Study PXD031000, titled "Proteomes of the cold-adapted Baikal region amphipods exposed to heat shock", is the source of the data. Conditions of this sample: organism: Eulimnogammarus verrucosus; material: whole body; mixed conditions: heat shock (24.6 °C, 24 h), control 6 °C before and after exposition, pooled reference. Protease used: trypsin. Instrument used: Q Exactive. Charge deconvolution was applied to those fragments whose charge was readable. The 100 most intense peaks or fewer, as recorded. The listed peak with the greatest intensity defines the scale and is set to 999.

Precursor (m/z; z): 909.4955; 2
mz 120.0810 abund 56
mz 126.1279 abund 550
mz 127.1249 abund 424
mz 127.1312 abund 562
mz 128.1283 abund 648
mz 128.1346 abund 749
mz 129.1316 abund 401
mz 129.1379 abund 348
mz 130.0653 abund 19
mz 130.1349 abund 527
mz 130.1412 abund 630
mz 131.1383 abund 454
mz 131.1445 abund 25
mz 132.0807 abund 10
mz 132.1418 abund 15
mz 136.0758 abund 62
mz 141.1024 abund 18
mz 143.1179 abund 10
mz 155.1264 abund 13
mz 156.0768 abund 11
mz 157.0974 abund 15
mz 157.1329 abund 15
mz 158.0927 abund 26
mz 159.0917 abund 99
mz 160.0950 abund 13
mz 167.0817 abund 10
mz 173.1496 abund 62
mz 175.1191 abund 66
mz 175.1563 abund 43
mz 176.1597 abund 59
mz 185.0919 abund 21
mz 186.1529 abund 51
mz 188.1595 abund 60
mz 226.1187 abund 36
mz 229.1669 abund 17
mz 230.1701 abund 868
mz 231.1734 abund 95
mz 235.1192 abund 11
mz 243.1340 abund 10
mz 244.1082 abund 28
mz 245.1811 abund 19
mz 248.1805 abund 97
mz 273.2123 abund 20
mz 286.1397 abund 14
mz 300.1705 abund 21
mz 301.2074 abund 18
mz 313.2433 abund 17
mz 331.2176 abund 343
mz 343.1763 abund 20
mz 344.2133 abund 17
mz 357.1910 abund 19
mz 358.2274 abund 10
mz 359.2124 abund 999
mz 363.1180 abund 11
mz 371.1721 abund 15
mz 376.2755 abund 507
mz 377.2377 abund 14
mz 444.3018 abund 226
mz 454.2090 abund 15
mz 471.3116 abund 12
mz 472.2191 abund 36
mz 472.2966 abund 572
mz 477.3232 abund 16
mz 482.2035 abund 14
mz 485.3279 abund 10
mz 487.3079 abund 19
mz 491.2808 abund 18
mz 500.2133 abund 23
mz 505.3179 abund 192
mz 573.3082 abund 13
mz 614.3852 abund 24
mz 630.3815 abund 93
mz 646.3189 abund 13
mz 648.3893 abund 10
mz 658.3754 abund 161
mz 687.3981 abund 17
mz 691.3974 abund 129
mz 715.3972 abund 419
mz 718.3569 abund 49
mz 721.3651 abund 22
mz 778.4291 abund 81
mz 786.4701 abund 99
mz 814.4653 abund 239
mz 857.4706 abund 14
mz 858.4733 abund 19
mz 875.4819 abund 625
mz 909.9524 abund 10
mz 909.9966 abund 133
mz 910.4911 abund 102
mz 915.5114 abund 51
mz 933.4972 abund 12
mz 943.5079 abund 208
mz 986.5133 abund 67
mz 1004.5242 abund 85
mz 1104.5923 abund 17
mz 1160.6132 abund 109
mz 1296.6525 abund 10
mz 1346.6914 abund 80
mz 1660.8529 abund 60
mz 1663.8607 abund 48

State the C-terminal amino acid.
K, that is, lysine.

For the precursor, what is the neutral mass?
Neutral mass = 2 × (m/z − 1.00728) = 1816.976 Da.

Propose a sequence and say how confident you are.
[TMT6plex]-EIWGVEPSWEK[TMT6plex] (confidence 0.99)

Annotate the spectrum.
{"376.2755": "y1+ +K[TMT6plex]", "505.3179": "y2+ +E", "691.3974": "y3+ +W", "778.4291": "y4+ +S", "875.4819": "y5+ +P", "1004.5242": "y6+ +E", "1160.6132": "y8+ +GV", "1346.6914": "y9+ +W", "359.2124": "b1+ +[TMT6plex]-E", "472.2966": "b2+ +I", "658.3754": "b3+ +W", "715.3972": "b4+ +G", "814.4653": "b5+ +V", "943.5079": "b6+ +E", "487.3079": "y2-H2O+", "857.4706": "y5-H2O+", "986.5133": "y6-H2O+", "331.2176": "a1+", "444.3018": "a2+", "630.3815": "a3+", "687.3981": "a4+", "786.4701": "a5+", "915.5114": "a6+", "157.0974": "int. GV", "167.0817": "int. PS-H2O", "185.0919": "int. PS", "244.1082": "int. WG", "286.1397": "int. GVE", "300.1705": "int. IW", "343.1763": "int. WGV", "357.1910": "int. IWG", "371.1721": "int. PSW", "472.2191": "int. WGVE", "500.2133": "int. EPSW", "159.0917": "imm(W)", "230.1701": "whole tag", "126.1279": "tag reporter", "127.1249": "tag reporter", "127.1312": "tag reporter", "128.1283": "tag reporter", "128.1346": "tag reporter", "129.1316": "tag reporter", "129.1379": "tag reporter", "130.1349": "tag reporter", "130.1412": "tag reporter", "131.1383": "tag reporter", "131.1445": "tag reporter", "132.1418": "tag reporter iso1", "160.0950": "imm(W) iso1", "231.1734": "whole tag iso1"}